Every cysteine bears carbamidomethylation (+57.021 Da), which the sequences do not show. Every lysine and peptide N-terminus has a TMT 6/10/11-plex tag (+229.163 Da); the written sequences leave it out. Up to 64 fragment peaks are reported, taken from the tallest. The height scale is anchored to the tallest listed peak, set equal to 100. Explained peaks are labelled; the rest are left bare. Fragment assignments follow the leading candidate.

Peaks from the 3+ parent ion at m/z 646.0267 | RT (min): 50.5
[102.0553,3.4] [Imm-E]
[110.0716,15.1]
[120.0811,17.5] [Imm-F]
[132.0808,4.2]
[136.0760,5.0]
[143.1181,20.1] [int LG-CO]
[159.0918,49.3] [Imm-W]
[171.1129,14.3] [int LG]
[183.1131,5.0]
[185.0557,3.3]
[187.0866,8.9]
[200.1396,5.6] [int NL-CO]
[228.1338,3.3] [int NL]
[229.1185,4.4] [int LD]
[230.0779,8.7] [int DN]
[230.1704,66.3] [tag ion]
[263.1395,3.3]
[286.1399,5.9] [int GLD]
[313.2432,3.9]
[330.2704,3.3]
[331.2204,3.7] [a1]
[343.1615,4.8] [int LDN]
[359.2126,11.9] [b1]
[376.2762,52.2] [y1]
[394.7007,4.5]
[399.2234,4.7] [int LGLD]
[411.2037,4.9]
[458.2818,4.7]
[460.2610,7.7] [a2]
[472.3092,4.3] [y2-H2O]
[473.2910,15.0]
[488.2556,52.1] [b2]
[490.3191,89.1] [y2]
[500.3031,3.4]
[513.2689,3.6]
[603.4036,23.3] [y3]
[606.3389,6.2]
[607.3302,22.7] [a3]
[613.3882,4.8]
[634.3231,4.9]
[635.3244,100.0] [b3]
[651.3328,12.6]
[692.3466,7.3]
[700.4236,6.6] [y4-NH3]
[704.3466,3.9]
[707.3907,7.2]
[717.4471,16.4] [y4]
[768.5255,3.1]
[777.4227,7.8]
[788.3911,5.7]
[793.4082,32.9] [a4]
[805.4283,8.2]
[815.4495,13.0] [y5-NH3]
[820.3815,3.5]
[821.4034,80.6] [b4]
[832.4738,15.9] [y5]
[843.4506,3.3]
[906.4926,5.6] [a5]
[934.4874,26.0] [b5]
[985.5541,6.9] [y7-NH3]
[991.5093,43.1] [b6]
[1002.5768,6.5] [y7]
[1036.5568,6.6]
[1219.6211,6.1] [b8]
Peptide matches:
1) EEFWLGLDNLNK, probability 99%
Bonds covered: 11 of 11
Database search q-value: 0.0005
From protein: Tenascin (TNC, P24821)
Precursor neutral mass: 1935.058 Da

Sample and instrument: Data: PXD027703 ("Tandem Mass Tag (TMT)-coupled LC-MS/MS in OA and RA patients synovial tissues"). Species: Homo sapiens. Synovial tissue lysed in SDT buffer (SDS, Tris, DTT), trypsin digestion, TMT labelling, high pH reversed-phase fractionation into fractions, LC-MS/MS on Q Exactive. The sample: run type: fraction series; material: synovial tissue; mixed groups: rheumatoid arthritis pools and osteoarthritis pools; extract: high pH reversed-phase peptide fraction. The digestion used trypsin. Run on Q Exactive, fragmented with HCD.